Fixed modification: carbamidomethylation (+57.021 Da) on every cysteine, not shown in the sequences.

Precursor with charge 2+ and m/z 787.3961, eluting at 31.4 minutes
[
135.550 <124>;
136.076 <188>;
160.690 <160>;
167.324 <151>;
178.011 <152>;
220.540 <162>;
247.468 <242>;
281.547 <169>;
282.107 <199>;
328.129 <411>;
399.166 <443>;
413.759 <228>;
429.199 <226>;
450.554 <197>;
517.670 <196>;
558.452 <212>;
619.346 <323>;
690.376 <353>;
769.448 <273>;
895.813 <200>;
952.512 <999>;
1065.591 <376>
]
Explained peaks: 952.512 is y10, 328.129 is b4-H2O, 1065.591 is y11, 690.376 is y8, 619.346 is y7, 136.076 is immonium Y
Proposed peptides:
1) SSGNYIYVASGTGGLK	good
Mods: none
Molecular formula: C69H108N18O24
Calculated mass: 1572.7784 Da
Precursor error: -0.5 ppm
Intensity explained: 44%
Bond coverage: 4 of 15
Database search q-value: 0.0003
Protein match: LVIVD repeat protein (Fjoh_2960, A5FFN4)
Neutral mass: 1572.778 Da
Residues whose order the peaks leave open: S1-Y5, Y7-V8, S10-K16

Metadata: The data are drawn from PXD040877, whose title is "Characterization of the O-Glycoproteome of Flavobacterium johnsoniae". The specimen is from Flavobacterium johnsoniae UW101. Experimental condition: strain: UW101; extract: SDS-PAGE gel bands, trypsin digest. Protease for the digest: trypsin. Measurements were performed with Orbitrap Fusion Lumos as the instrument.